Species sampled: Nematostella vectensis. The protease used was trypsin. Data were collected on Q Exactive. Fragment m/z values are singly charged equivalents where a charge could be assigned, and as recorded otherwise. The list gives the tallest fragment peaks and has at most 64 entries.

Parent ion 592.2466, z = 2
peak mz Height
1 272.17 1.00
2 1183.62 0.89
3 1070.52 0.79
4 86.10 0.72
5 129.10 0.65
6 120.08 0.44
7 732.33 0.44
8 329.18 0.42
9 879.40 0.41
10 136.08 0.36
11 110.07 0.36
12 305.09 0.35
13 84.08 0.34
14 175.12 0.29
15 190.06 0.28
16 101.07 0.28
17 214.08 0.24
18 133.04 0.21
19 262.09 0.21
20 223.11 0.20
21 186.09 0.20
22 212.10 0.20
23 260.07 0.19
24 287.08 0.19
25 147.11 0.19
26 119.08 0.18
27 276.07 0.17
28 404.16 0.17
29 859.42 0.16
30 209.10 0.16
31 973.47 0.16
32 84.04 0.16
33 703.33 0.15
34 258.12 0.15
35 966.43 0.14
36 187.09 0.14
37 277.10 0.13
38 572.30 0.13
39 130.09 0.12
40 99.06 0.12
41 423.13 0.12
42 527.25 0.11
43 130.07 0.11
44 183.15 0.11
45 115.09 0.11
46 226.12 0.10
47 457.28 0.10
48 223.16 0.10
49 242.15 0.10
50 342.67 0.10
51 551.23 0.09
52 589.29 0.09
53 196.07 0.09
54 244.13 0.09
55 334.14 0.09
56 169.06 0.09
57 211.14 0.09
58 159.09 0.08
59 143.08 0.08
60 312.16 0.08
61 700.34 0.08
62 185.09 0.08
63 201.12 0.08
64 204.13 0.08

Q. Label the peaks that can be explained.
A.
84.08: imm(K-NH3)
120.08: imm(F)
133.04: imm(C(cam))
190.06: a_1
277.10: a_2
287.08: b_2-H2O
305.09: b_2
312.16: y_3-NH3
329.18: y_3
404.16: C(+57.02)DK internal
423.13: FC(+57.02)D internal
457.28: y_4
551.23: FC(+57.02)DK internal
572.30: y_5
732.33: y_6
879.40: y_7
966.43: y_8

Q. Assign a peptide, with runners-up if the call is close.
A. (+57.02)-C(+57.02)SFC(+57.02)DKPNV
Conf.: highly likely

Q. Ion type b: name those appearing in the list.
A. b2.